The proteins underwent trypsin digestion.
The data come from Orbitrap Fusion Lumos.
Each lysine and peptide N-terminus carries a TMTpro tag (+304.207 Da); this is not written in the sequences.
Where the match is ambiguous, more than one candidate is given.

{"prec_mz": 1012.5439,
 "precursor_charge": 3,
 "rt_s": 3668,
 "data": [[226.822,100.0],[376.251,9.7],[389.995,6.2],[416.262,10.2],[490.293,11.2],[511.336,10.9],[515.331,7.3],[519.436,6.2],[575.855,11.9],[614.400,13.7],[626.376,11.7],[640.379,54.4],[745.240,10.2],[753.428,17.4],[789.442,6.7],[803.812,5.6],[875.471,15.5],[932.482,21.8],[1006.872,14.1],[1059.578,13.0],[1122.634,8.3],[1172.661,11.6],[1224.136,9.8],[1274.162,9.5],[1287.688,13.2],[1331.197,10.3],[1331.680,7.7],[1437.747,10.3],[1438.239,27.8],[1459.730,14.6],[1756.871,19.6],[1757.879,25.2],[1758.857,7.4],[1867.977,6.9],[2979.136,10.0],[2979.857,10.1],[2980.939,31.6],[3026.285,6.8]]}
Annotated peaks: 416.262 [y4], 515.331 [y5 +V], 614.400 [y6 +V], 1059.578 [y10], 1172.661 [y11 +I], 1287.688 [y12 +D], 1459.730 [y14 +GD], 1756.871 [y17 +PEA], 1224.136 [y20^2 +KEE], 376.251 [b1 +A], 490.293 [b2 +N], 511.336 [b4^2 +VK], 575.855 [b5^2 +E], 640.379 [b6^2 +E], 753.428 [b8^2 +PE], 932.482 [b12^2], 1006.872 [precursor-17^3], 1757.879 [y17 isotope]
Assignment: ANVKEEPEAGDDITSQEVVLGAR (0.99)
Calculated monoisotopic mass: 3034.6068 Da | Precursor mass error: +1.0 ppm | Cleavages seen: 14 of 22 | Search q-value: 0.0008 | Taxon: Bdellovibrio bacteriovorus | Observed mass: 3034.610 Da | Termini: one end was not made by the enzyme | Residues the ladder does not order: P7-E8, G10-D11, T14-E17, L20-R23